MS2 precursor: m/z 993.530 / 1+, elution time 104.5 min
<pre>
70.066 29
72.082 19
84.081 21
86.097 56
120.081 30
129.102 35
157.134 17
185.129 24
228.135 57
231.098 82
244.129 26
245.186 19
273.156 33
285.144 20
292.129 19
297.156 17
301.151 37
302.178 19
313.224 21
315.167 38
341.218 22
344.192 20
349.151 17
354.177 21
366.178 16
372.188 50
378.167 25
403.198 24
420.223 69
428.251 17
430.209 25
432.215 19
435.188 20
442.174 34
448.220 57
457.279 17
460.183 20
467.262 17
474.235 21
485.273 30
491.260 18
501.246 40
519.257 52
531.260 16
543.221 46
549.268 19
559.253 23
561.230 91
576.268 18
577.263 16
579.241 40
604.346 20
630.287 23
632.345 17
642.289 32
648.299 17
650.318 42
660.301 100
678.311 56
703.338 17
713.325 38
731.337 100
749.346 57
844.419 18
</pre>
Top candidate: TEFGSGVAIL
How sure: 0.99
Molecular formula: C45H72N10O15
Calculated mass: 992.5179 Da
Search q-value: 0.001
From protein: Vacuolar protein sorting-associated protein 16 homolog (VPS16, Q9H269)
Protein positions: 138-147
Taxon: Homo sapiens
Explained peaks:
m/z 72.082: immonium V
m/z 86.097: immonium L/I
m/z 120.081: immonium F
m/z 228.135: int. GVA
m/z 231.098: b2
m/z 244.129: int. SGV
m/z 245.186: y2
m/z 292.129: int. FGS
m/z 301.151: int. GSGV
m/z 315.167: int. SGVA
m/z 341.218: int. GVAI
m/z 349.151: int. FGSG
m/z 378.167: b3
m/z 435.188: b4
m/z 561.230: b6-H2O
m/z 579.241: b6
m/z 650.318: a7
m/z 660.301: b7-H2O
m/z 678.311: b7
m/z 731.337: b8-H2O
m/z 749.346: b8
m/z 844.419: b9-H2O

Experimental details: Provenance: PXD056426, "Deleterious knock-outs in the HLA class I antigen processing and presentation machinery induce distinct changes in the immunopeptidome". Taxon: Homo sapiens. Sample conditions: strain: HAP1; material: cultured cells; extract: HLA class I immunopeptides (W6/32 immunoprecipitation). The samples were not digested with a protease. The fragmentation method was HCD, and the measurements were made on Q Exactive HF.